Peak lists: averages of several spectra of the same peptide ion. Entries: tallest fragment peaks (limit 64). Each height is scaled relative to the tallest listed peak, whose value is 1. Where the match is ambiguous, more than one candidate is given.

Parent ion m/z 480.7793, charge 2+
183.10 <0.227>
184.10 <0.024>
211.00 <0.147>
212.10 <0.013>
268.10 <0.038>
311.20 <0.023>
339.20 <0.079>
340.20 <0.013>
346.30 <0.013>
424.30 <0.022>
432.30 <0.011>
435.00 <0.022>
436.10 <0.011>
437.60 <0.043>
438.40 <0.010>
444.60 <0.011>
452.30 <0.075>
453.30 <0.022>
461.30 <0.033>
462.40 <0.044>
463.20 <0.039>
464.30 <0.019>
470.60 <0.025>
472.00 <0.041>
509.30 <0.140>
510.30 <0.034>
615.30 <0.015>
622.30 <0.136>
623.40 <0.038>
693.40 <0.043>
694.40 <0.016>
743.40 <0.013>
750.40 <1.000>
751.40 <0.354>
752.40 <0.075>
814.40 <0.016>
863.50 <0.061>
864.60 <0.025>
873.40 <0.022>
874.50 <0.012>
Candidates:
#1 PIGAIYQAK, probability 99%
Mods: none
Chemical formula: C45H73N11O12
Calculated monoisotopic mass: 959.5440 Da
Explained intensity: 85%
Organism: Escherichia coli
Order not shown by the fragments: none
Fragment matches:
183.10 <0.227> = a2
184.10 <0.024> = n/a
211.00 <0.147> = b2
212.10 <0.013> = n/a
268.10 <0.038> = b3
311.20 <0.023> = a4
339.20 <0.079> = b4
340.20 <0.013> = n/a
346.30 <0.013> = n/a
424.30 <0.022> = a5
432.30 <0.011> = n/a
435.00 <0.022> = n/a
436.10 <0.011> = n/a
437.60 <0.043> = n/a
438.40 <0.010> = n/a
444.60 <0.011> = n/a
452.30 <0.075> = b5
453.30 <0.022> = b5 isotope
461.30 <0.033> = n/a
462.40 <0.044> = n/a
463.20 <0.039> = n/a
464.30 <0.019> = n/a
470.60 <0.025> = n/a
472.00 <0.041> = precursor-H2O++
509.30 <0.140> = y4
510.30 <0.034> = y4 isotope
615.30 <0.015> = b6
622.30 <0.136> = y5
623.40 <0.038> = y5 isotope
693.40 <0.043> = y6
694.40 <0.016> = y6 isotope
743.40 <0.013> = b7
750.40 <1.000> = y7
751.40 <0.354> = y7 isotope
752.40 <0.075> = n/a
814.40 <0.016> = b8
863.50 <0.061> = y8
864.60 <0.025> = y8 isotope
873.40 <0.022> = n/a
874.50 <0.012> = n/a

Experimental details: The biological material was derived from Escherichia coli. Spectra were acquired by CID fragmentation. Fragment m/z values are accurate only to about 0.5.